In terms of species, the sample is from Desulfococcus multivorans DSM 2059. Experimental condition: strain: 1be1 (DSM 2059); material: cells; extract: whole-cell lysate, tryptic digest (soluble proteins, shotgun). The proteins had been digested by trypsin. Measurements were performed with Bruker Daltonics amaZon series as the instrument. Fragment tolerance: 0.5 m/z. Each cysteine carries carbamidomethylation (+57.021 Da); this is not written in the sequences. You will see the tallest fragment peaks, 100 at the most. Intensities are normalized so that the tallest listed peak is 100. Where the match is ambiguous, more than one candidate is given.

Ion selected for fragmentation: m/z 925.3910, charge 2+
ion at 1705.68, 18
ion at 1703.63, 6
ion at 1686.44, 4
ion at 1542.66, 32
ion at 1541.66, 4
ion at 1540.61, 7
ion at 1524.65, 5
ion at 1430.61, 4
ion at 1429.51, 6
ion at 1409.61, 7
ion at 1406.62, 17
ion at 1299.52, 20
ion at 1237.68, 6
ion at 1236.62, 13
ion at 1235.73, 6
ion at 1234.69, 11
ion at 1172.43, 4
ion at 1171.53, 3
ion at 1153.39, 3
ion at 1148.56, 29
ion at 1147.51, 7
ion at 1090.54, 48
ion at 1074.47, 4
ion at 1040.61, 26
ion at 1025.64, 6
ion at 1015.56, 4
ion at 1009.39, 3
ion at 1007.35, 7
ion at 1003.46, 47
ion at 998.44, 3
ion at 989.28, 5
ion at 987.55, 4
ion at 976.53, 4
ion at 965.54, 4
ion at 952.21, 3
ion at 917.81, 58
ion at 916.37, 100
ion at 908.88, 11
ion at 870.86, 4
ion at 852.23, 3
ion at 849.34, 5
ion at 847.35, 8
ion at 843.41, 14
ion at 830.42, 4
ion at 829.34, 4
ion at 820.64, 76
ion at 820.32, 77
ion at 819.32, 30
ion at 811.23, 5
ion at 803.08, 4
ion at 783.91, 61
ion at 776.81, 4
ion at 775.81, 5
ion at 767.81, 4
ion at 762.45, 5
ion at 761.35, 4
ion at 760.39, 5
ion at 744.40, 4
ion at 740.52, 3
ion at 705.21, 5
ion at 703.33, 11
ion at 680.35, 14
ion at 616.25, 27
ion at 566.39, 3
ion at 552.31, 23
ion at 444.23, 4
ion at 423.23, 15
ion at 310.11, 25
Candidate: IVACGDSGSCYQEIYK - 99%
Modified residues: only the fixed ones
Elemental formula: C78H120N20O28S2
Calculated monoisotopic mass: 1848.8022 Da
Precursor mass error: -18.8 ppm
Share of listed intensity explained: 51%
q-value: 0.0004
Source protein: Iron-sulfur cluster carrier protein (dsmv_3771, S7U6W1)
Residues: 247-262
Precursor neutral mass: 1848.767 Da
Residues the ladder does not order: I1-V2, G5-D6
Identified fragments: y2 at 310.11; y3 at 423.23; y4 at 552.31; y5 at 680.35; y6 at 843.41; y7 at 1003.46; y8 at 1090.54; y9 at 1147.51; y10 at 1234.69; y12 at 1406.62; y13++ at 783.91; y14++ at 819.32; b4 at 444.23; b6 at 616.25; b7 at 703.33; b8 at 760.39; b9 at 847.35; b10 at 1007.35; b14 at 1540.61; b15 at 1703.63; b9-H2O at 829.34; b10-H2O at 989.28; b11-NH3 at 1153.39; b13-H2O at 1409.61; p-H2O++ at 916.37; y10 M+1 at 1235.73; b14 M+1 at 1541.66